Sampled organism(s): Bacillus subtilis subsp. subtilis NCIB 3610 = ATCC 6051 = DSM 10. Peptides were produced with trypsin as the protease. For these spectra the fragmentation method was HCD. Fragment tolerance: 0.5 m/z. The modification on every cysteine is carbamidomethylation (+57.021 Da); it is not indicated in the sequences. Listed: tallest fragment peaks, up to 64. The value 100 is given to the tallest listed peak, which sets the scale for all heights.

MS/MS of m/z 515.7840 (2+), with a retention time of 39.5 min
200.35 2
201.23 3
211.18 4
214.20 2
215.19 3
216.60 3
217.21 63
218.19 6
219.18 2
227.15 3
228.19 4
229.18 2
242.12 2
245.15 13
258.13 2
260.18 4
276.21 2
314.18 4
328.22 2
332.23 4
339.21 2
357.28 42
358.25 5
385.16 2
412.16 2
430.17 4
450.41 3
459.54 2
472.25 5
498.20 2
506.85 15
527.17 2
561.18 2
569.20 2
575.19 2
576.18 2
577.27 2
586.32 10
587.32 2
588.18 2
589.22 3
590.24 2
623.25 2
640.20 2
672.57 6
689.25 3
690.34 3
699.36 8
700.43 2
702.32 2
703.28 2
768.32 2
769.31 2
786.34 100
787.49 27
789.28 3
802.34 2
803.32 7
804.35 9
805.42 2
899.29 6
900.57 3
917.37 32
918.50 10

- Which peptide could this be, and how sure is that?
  {"IMSLNDPLK": 0.99}

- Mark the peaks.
  260.18 [y2], 357.28 [y3], 472.25 [y4], 586.32 [y5], 699.36 [y6], 786.34 [y7], 917.37 [y8], 245.15 [b2], 332.23 [b3], 339.21 [y3-H2O], 227.15 [b2-H2O], 314.18 [b3-H2O], 217.21 [a2], 506.85 [precursor-H2O^2], 358.25 [y3 M+1], 587.32 [y5 M+1], 700.43 [y6 M+1], 787.49 [y7 M+1], 918.50 [y8 M+1]